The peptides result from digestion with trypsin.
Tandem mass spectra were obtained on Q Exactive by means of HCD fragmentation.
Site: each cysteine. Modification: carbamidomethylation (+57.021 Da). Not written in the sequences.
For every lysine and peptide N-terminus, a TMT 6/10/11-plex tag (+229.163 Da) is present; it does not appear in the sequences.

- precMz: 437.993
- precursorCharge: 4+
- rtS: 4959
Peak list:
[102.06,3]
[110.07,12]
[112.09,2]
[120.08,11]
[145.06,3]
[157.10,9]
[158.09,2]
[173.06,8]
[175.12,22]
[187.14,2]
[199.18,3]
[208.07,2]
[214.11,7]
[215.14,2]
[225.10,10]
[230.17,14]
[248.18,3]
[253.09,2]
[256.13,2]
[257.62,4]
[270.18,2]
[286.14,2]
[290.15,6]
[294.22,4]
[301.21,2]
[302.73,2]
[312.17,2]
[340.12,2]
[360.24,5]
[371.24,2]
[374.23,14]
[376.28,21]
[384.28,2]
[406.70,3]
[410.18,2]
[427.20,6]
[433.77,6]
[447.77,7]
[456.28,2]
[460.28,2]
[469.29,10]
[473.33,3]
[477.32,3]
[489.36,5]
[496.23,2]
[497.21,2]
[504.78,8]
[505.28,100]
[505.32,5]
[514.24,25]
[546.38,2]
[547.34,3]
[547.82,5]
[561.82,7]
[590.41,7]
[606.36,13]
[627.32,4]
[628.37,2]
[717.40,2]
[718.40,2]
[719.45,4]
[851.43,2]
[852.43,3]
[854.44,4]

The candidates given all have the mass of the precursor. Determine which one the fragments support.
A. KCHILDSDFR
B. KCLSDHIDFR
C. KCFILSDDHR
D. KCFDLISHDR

Candidate D, KCFDLISHDR.

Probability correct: 99%
Annotation:
ion	m/z
Imm-H	110.07
Imm-R-NH3	112.09
Imm-F	120.08
y1-NH3	158.09
y1	175.12
y3 2+	214.11
internal SH	225.10
intact tag	230.17
internal HD	253.09
y4 2+	257.62
y2	290.15
b1 2+	294.22
internal SHD	340.12
b2 2+	374.23
y3-NH3	410.18
y3	427.20
b3 2+	447.77
y4-H2O	496.23
y4-NH3	497.21
b4 2+	505.28
y4	514.24
b5 2+	561.82
y5	627.32